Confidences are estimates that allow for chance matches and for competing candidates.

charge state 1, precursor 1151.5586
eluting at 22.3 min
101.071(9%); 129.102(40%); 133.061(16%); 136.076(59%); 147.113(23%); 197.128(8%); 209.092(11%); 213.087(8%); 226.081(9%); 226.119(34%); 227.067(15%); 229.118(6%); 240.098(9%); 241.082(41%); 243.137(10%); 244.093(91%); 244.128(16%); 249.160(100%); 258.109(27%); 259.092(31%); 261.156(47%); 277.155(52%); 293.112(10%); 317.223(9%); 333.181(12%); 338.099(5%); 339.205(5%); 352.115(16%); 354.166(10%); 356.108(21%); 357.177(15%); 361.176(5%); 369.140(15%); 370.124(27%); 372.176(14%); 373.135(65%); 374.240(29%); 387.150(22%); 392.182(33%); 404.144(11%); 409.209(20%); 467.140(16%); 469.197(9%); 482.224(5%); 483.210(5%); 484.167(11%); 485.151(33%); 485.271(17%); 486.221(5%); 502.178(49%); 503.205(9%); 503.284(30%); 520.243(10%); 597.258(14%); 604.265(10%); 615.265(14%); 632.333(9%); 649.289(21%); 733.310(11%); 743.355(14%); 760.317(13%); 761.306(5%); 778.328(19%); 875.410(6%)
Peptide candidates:
  YIDQEELNK (99%)
Chemical formula: C50H78N12O19
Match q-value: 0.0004
Measured neutral mass: 1150.551 Da
Order not fixed by the main ion series: Y1-I2
Identified fragments: 249.160 a(2) | 373.135 internal DQE | 136.076 Y immonium | 277.155 b(2) | 502.178 internal DQEE | 261.156 y(2) | 129.102 y(1)-H2O | 392.182 b(3) | 503.284 y(4) | 374.240 y(3) | 147.113 y(1) | 387.150 internal QEE | 649.289 b(5) | 778.328 b(6) | 485.271 y(4)-H2O | 357.177 internal IDQ | 369.140 internal QEE-H2O | 743.355 y(6)-NH3 | 372.176 internal EEL | 760.317 b(6)-H2O | 354.166 internal EEL-H2O | 520.243 b(4) | 101.071 Q immonium | 875.410 y(7) | 486.221 internal IDQE | 761.306 b(6)-NH3

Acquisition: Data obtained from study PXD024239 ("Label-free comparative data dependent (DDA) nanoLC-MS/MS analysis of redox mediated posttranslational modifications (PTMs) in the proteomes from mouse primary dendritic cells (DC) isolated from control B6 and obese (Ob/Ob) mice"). Organism of origin: Mus musculus. Protease for the digest: trypsin. Spectra from Q Exactive HF.